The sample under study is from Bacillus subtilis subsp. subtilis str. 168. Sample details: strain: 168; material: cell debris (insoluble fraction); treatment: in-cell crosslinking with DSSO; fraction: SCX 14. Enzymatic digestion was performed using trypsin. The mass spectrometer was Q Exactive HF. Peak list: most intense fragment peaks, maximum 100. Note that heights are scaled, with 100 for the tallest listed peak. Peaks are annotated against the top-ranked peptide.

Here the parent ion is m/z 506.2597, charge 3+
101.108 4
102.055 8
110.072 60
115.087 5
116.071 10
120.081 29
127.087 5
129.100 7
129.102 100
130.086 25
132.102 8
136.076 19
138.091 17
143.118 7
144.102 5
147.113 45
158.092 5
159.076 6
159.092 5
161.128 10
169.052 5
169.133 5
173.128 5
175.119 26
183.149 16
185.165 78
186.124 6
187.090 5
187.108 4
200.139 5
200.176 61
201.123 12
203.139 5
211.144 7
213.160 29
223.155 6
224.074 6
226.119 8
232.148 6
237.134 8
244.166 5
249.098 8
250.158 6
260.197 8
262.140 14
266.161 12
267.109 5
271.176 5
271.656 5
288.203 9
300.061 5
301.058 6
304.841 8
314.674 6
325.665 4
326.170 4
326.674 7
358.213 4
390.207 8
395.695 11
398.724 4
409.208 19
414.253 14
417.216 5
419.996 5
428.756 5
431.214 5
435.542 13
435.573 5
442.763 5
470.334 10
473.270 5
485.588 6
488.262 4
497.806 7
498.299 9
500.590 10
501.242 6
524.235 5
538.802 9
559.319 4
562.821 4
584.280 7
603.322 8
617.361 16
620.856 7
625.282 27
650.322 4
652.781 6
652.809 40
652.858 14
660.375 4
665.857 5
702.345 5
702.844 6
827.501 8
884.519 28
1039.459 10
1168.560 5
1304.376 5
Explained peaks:
147.113: y1
262.140: y2
409.208: y3
524.235: y4
625.282: y5
1039.459: y9
584.280: y10 2+
652.809: y11 2+
435.542: y11 3+
702.345: y12 2+
213.160: b2
390.207: b7 2+
129.102: y1-H2O
130.086: y1-NH3
488.262: b9-H2O 2+
185.165: a2
101.108: imm K
102.055: imm E
110.072: imm H
120.081: imm F
702.844: y12 2+ isotope
Candidate sequences: {"LVHKGEDLTDFDK": "almost certain"}
Chemical formula: C67H105N17O23; Monoisotopic mass: 1515.7569 Da; Precursor error: +0.2 ppm; Cleavages seen: 10 of 12; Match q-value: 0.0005; Source protein: Serine--tRNA ligase (serS, P37464); Position in protein: 18-30; Measured neutral mass: 1515.757 Da; Order not fixed by the main ion series: G5-D7